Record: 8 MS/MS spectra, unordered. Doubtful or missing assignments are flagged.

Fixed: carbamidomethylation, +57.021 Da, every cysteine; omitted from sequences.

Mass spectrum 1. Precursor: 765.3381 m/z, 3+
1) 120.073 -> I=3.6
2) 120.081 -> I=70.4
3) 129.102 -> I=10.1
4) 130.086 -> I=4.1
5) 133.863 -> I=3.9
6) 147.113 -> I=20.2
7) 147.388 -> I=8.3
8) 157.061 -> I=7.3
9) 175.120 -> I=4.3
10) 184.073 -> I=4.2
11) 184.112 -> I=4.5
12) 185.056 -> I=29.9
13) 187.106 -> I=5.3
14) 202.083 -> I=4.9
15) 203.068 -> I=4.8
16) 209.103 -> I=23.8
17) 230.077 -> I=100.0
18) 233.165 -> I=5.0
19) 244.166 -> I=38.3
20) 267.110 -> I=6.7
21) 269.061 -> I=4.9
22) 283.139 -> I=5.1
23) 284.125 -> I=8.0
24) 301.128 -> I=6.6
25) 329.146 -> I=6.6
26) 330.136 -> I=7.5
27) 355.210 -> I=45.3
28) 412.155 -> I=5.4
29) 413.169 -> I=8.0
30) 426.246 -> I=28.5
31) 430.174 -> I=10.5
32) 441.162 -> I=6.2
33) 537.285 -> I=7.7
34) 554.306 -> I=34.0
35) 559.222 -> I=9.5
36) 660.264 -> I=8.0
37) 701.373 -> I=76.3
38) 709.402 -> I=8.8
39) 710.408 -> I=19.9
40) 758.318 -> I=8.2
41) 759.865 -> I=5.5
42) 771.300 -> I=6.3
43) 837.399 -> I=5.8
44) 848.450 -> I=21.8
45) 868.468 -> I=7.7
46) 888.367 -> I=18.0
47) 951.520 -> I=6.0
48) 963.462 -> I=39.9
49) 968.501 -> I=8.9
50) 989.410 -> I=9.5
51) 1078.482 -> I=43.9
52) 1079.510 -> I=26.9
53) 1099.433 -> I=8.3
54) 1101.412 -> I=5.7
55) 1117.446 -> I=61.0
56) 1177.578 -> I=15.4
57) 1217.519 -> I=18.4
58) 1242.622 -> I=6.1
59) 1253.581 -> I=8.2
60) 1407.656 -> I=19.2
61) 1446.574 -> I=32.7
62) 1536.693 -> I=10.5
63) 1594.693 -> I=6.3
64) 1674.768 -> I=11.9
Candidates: {"NN(+0.98)VEYHETEVDDFFQAHAK": "possible", "N(+0.98)NVEYHETEVDDFFQAHAK": "possible"}
Positional isomers that this scan does not fully resolve.
Precursor neutral mass: 2292.992 Da
Annotation, taking the likeliest candidate: imm(F) = 120.081 | y1-H2O = 129.102 | y1-NH3 = 130.086 | y1 = 147.113 | a2 = 202.083 | internal AH = 209.103 | b2 = 230.077 | internal HE = 267.110 | internal YH = 301.128 | b3 = 329.146 | y3 = 355.210 | y4 = 426.246 | internal EYH = 430.174 | b4-NH3 = 441.162 | y5-NH3 = 537.285 | y5 = 554.306 | b9++ = 559.222 | y6 = 701.373 | b6 = 758.318 | y7 = 848.450 | y8 = 963.462 | y9 = 1078.482 | b9-H2O = 1099.433 | b9 = 1117.446 | y10 = 1177.578 | y12 = 1407.656 | b12 = 1446.574 | y13 = 1536.693

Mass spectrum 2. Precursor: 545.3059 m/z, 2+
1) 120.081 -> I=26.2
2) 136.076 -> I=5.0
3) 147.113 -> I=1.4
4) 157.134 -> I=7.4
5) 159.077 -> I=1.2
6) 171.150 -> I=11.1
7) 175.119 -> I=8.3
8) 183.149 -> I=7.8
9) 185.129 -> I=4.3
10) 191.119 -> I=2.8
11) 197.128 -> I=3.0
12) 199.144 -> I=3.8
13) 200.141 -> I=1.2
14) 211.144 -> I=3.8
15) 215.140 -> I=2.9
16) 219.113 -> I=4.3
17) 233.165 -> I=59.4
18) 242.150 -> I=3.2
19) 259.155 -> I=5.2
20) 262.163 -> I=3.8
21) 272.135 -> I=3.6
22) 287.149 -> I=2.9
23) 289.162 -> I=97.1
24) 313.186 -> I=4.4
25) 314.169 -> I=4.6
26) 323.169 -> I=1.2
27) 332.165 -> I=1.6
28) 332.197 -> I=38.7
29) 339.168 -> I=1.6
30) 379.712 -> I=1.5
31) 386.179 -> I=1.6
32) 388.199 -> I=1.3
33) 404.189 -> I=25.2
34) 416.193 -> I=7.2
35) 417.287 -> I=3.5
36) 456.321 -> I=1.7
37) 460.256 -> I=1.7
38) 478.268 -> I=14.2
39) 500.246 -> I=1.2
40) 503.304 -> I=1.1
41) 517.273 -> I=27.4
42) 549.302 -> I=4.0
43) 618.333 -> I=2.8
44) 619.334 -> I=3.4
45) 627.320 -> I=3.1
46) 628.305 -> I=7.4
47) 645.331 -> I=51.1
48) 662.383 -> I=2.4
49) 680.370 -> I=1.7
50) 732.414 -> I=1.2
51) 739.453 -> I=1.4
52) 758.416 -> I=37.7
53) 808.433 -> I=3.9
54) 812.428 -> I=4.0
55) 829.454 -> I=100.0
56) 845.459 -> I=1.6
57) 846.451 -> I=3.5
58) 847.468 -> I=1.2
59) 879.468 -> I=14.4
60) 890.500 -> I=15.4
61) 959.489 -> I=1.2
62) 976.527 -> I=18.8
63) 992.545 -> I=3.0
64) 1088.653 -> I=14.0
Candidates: {"LFAIQLN(+0.98)NR": "confident"}
Modifications: deamidation on N7 | Chemical formula: C49H80N14O14 | Theoretical neutral mass: 1088.5978 Da | Error: -0.5 ppm | Bond coverage: 8 of 8 | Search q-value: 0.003 | Precursor neutral mass: 1088.597 Da | Order not fixed by the main ion series: none
Annotation: imm(F) = 120.081 | internal AI-CO = 157.134 | y1 = 175.119 | internal AI = 185.129 | internal FA-CO = 191.119 | internal FA = 219.113 | a2 = 233.165 | internal IQ = 242.150 | y2-NH3 = 272.135 | y2 = 289.162 | internal AIQ = 313.186 | y5++ = 323.169 | b3 = 332.197 | y6++ = 379.712 | y3-H2O = 386.179 | y3 = 404.189 | internal FAIQ = 460.256 | y4-NH3 = 500.246 | y4 = 517.273 | y5-NH3 = 628.305 | y5 = 645.331 | y6 = 758.416 | y7-NH3 = 812.428 | y7 = 829.454 | y8-NH3 = 959.489 | y8 = 976.527

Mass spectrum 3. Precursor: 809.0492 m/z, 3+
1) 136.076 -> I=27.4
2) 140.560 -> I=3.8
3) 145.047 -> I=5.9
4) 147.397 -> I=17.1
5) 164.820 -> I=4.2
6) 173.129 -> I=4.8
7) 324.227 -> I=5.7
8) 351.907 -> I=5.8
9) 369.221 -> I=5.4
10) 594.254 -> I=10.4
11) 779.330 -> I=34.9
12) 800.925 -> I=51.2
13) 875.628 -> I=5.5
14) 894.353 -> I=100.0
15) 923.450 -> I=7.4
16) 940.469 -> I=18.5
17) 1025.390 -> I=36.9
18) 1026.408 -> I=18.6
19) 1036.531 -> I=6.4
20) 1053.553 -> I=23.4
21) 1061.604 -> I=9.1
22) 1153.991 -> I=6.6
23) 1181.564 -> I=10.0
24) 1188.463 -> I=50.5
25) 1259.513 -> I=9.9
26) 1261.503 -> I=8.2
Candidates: {"TDLQGNTPLLLAYMN(+0.98)GQGAMCR": "probable"}
Modifications: deamidation on N15 | Chemical formula: C101H165N29O34S3 | Theoretical neutral mass: 2424.1236 Da | Error: +0.9 ppm | Bond coverage: 8 of 21 | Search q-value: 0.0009 | Precursor neutral mass: 2424.126 Da | Order not fixed by the main ion series: T1-L9, G16-Q17, G18-R22
Annotation: imm(Y) = 136.076 | internal PLL = 324.227 | y5 = 594.254 | y7 = 779.330 | y8 = 894.353 | b9-NH3 = 923.450 | b9 = 940.469 | y9 = 1025.390 | b10-NH3 = 1036.531 | b10 = 1053.553 | y10 = 1188.463 | y11 = 1259.513

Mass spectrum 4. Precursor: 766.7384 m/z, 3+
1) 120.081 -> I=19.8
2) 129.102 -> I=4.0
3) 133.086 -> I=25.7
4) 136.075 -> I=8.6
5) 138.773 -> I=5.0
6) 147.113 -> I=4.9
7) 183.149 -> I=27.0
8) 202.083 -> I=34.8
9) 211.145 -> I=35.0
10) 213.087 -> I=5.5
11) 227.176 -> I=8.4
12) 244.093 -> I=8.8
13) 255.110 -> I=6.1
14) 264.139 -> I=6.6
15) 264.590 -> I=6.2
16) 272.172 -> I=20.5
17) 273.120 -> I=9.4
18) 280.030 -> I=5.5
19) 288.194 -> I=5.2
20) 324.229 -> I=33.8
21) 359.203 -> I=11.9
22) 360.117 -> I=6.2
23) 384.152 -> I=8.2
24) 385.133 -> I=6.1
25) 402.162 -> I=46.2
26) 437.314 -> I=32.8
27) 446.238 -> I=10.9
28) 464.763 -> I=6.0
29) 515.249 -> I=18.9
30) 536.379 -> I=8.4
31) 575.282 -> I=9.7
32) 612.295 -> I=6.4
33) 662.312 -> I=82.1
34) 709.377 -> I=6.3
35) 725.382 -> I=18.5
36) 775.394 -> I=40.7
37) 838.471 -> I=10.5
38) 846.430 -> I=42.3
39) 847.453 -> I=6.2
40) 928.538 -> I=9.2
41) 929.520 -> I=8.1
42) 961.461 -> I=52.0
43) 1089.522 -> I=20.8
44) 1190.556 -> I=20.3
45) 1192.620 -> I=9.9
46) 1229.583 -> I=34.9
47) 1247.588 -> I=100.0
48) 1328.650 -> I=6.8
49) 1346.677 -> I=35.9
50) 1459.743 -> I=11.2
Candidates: {"NSAEIPIILVGTQDAISESSPR at M+1": "confident"}
Modifications: none | Chemical formula: C98H165N27O36 | Theoretical neutral mass: 2296.1911 Da | Bond coverage: 19 of 21 | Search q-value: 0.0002 | Precursor neutral mass: 2297.193 Da (M+1 peak) | Order not fixed by the main ion series: N1-S2, P21-R22
Annotation: internal IP-CO = 183.149 | b2 = 202.083 | internal IP = 211.145 | internal II = 227.176 | internal QD = 244.093 | b3-H2O = 255.110 | y2 = 272.172 | b3 = 273.120 | internal IPI = 324.229 | y3 = 359.203 | b4-H2O = 384.152 | b4-NH3 = 385.133 | b4 = 402.162 | internal IPII = 437.314 | y4 = 446.238 | b5 = 515.249 | internal PIILV = 536.379 | y5 = 575.282 | b6 = 612.295 | y6 = 662.312 | b7 = 725.382 | y7 = 775.394 | b8 = 838.471 | y8 = 846.430 | y9 = 961.461 | y10 = 1089.522 | y11 = 1190.556 | y12-H2O = 1229.583 | y12 = 1247.588 | y13-H2O = 1328.650 | y13 = 1346.677 | y14 = 1459.743

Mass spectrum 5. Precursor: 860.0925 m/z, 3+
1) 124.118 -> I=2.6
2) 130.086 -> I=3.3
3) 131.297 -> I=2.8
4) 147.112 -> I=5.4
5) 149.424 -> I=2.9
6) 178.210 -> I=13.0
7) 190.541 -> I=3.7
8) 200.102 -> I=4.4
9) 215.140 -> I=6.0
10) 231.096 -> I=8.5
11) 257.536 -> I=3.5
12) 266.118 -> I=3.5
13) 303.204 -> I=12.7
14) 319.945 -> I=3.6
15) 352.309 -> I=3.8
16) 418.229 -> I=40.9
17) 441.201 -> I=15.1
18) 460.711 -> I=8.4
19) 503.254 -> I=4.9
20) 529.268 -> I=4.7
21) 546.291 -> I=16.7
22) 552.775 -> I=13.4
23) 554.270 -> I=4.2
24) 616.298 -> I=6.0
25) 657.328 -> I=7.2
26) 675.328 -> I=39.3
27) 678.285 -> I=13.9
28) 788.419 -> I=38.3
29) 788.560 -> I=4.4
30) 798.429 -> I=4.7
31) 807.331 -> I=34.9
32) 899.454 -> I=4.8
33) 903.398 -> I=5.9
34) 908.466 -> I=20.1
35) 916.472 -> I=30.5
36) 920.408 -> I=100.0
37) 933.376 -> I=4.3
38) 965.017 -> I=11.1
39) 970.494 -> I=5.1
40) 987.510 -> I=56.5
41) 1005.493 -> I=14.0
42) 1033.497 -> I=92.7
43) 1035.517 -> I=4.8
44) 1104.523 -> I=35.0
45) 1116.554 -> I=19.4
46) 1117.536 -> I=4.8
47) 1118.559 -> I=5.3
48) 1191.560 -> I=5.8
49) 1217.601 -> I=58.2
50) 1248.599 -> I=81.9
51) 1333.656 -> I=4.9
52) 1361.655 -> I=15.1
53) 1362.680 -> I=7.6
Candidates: {"QDRYDELLASGITEAQLEQN(+0.98)GVK": "confident"}
Modifications: deamidation on N20 | Chemical formula: C109H176N30O42 | Theoretical neutral mass: 2577.2558 Da | Error: -0.1 ppm | Bond coverage: 17 of 22 | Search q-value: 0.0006 | Precursor neutral mass: 2577.256 Da | Order not fixed by the main ion series: Q1-D5, G21-V22
Annotation: y1-NH3 = 130.086 | y1 = 147.112 | internal AQ = 200.102 | internal IT = 215.140 | internal TE = 231.096 | y3 = 303.204 | y4 = 418.229 | b7++ = 460.711 | y5-NH3 = 529.268 | y5 = 546.291 | b9++ = 552.775 | y6-H2O = 657.328 | y6 = 675.328 | b5 = 678.285 | y7 = 788.419 | b6 = 807.331 | y8-NH3 = 899.454 | b7-NH3 = 903.398 | y8 = 916.472 | b7 = 920.408 | y9-NH3 = 970.494 | y9 = 987.510 | b8 = 1033.497 | b9 = 1104.523 | y10 = 1116.554 | b10 = 1191.560 | y11 = 1217.601 | b11 = 1248.599 | b12 = 1361.655

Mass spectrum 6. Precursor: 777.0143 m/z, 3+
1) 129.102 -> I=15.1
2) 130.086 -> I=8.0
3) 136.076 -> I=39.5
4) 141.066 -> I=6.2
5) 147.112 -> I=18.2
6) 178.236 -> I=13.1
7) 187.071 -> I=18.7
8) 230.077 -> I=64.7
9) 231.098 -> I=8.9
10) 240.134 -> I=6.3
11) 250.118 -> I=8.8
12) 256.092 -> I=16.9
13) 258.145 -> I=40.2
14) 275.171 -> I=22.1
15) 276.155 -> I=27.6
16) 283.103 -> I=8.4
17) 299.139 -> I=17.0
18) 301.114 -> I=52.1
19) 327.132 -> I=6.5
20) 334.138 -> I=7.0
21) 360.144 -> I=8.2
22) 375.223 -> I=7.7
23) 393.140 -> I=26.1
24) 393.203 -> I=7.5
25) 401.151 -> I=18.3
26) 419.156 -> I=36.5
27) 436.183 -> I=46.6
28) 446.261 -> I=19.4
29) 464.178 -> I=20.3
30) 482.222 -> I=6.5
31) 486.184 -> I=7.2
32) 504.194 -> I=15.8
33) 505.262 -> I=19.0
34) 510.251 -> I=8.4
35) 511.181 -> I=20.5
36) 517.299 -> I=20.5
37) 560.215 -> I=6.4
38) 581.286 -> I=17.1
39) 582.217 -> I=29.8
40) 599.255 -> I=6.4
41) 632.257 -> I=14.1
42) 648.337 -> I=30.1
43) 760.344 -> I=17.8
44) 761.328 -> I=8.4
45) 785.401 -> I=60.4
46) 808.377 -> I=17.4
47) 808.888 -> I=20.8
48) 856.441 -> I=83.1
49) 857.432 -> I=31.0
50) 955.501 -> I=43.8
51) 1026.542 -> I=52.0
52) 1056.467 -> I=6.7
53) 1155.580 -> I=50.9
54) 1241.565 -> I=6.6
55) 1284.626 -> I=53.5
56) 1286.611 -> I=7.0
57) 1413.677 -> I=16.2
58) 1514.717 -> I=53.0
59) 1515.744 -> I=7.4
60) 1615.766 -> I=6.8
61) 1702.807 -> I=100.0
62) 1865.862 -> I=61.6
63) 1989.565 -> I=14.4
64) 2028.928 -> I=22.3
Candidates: {"AN(+0.98)NYYSTTEEEAVAHMAAVEK": "probable"}
Modifications: deamidation on N2 | Chemical formula: C99H149N25O38S | Theoretical neutral mass: 2328.0216 Da | Error: -0.2 ppm | Bond coverage: 19 of 20 | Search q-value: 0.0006 | Precursor neutral mass: 2328.021 Da | Order not fixed by the main ion series: A1-N2
Annotation: y1-H2O = 129.102 | y1-NH3 = 130.086 | imm(Y) = 136.076 | y1 = 147.112 | b2 = 187.071 | internal N(+0.98)N = 230.077 | internal TE = 231.098 | y2-H2O = 258.145 | y2 = 276.155 | b3-H2O = 283.103 | internal YY-CO = 299.139 | b3 = 301.114 | internal YY = 327.132 | y3 = 375.223 | internal N(+0.98)NY = 393.140 | y7++ = 393.203 | a4 = 436.183 | y4 = 446.261 | b4 = 464.178 | y10-NH3++ = 505.262 | y5 = 517.299 | y6 = 648.337 | y7 = 785.401 | y15++ = 808.377 | y8 = 856.441 | y9 = 955.501 | y10 = 1026.542 | y11 = 1155.580 | y12 = 1284.626 | y13 = 1413.677 | y14 = 1514.717 | y15 = 1615.766 | y16 = 1702.807 | y17 = 1865.862 | y18 = 2028.928

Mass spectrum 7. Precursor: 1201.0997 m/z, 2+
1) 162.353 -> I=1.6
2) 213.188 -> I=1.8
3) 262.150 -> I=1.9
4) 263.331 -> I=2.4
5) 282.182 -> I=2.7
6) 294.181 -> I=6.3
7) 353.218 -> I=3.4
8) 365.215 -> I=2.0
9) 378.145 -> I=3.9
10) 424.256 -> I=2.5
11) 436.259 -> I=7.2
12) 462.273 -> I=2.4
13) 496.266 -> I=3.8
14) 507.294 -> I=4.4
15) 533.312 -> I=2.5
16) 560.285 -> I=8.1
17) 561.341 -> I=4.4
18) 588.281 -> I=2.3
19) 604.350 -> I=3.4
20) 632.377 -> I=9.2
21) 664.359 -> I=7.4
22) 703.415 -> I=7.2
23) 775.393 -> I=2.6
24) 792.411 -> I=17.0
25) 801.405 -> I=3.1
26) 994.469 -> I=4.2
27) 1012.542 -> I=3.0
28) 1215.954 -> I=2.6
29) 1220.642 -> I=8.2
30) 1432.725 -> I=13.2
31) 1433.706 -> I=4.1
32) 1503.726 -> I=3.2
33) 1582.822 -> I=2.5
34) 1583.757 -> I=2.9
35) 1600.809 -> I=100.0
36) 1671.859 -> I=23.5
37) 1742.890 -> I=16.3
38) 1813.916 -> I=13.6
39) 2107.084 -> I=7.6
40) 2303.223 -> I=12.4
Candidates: {"VPT(+79.97)PLAAAPAPDLLSDQPAPHSR": "confident"}
Modifications: phosphorylation on T3 | Chemical formula: C103H166N29O35P | Theoretical neutral mass: 2400.1839 Da | Error: +0.4 ppm | Bond coverage: 13 of 22 | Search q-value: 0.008 | Precursor neutral mass: 2400.185 Da | Order not fixed by the main ion series: V1-T3, P4-L5, P11-D12, S15-D16, P18-A19, P20-H21, S22-R23
Annotation: y2 = 262.150 | internal PLA = 282.182 | internal PLAA = 353.218 | b3 = 378.145 | internal PLAAA = 424.256 | y4 = 496.266 | a5 = 560.285 | b6-H3PO4 = 561.341 | b5 = 588.281 | b7-H3PO4 = 632.377 | y6 = 664.359 | b8-H3PO4 = 703.415 | y7-NH3 = 775.393 | y7 = 792.411 | b8 = 801.405 | y9 = 994.469 | y20++ = 1012.542 | y11 = 1220.642 | y13 = 1432.725 | y14 = 1503.726 | y15-H2O = 1582.822 | y15-NH3 = 1583.757 | y15 = 1600.809 | y16 = 1671.859 | y17 = 1742.890 | y18 = 1813.916 | y21-H3PO4 = 2107.084

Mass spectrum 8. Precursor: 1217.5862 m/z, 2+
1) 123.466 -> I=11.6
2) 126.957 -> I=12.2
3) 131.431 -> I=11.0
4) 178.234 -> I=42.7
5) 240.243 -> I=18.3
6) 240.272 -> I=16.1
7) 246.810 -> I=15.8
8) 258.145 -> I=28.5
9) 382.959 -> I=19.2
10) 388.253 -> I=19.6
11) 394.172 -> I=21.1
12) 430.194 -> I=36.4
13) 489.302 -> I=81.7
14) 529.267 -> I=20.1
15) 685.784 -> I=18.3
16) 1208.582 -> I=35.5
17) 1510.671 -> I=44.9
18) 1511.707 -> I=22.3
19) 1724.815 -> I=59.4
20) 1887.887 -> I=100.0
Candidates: {"SASTTVYTLEGNDEENLVTLQK and a sodium ion in place of a proton (+21.982 Da), position not fixed by the fragments": "possible"}
Precursor neutral mass: 2433.158 Da
Annotation: y2-NH3 = 258.145 | y3 = 388.253 | b5-H2O = 430.194 | y4 = 489.302 | b6-H2O = 529.267 | precursor-H2O++ = 1208.582 | y13 = 1510.671 | y15 = 1724.815 | y16 = 1887.887

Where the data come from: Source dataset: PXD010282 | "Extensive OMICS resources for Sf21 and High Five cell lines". The study's record names Spodoptera frugiperda and Trichoplusia ni. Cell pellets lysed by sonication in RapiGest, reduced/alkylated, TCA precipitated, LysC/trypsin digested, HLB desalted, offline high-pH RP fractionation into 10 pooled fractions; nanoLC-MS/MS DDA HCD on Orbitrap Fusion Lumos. Peptides were generated by digestion with trypsin. Multiply charged fragments may be listed at their singly charged m/z, since the data were charge-deconvoluted.